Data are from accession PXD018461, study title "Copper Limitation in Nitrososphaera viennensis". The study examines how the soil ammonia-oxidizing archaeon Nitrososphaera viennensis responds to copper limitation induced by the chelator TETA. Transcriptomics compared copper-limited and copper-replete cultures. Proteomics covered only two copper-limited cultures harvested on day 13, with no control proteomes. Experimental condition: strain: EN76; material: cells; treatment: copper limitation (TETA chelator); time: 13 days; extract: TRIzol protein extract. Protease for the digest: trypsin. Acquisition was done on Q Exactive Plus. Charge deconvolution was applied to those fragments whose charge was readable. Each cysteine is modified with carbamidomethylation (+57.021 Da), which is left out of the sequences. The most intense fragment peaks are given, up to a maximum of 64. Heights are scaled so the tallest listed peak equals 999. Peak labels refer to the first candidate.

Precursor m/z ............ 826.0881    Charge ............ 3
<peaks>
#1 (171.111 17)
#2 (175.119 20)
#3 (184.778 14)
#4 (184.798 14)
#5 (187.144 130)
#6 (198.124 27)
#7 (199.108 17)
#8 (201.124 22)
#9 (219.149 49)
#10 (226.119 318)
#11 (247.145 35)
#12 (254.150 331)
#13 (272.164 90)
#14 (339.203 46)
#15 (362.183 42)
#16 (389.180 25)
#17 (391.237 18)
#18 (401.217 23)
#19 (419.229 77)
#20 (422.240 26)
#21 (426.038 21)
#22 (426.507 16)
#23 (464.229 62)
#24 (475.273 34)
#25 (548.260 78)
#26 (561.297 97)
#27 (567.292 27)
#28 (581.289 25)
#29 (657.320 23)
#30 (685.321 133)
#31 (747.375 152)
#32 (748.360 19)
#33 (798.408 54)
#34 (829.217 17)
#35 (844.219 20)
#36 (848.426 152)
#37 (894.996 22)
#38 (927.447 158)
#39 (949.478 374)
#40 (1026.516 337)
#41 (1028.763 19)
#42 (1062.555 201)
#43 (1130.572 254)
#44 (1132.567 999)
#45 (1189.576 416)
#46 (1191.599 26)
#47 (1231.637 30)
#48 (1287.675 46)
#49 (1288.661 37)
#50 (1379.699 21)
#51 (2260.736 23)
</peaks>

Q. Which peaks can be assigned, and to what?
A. [(175.119, "y1 +R"), (561.297, "y5"), (747.375, "y6 +W"), (848.426, "y7 +T"), (949.478, "y8 +T"), (1062.555, "y9 +L"), (1287.675, "y11 +PQ"), (362.183, "b3 +(pyro)-QIH"), (548.260, "b4 +W"), (685.321, "b5 +H"), (798.408, "b6 +I"), (927.447, "b7 +E"), (464.229, "b7^2+"), (1026.516, "b8 +V"), (1189.576, "b9 +Y"), (171.111, "internal GL"), (198.124, "internal PQ-CO"), (226.119, "internal PQ"), (339.203, "internal PQL"), (389.180, "internal YPQ")]

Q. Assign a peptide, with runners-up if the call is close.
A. (pyro)-QIHWHIEVYPQLTTWSGLER (confidence 99%)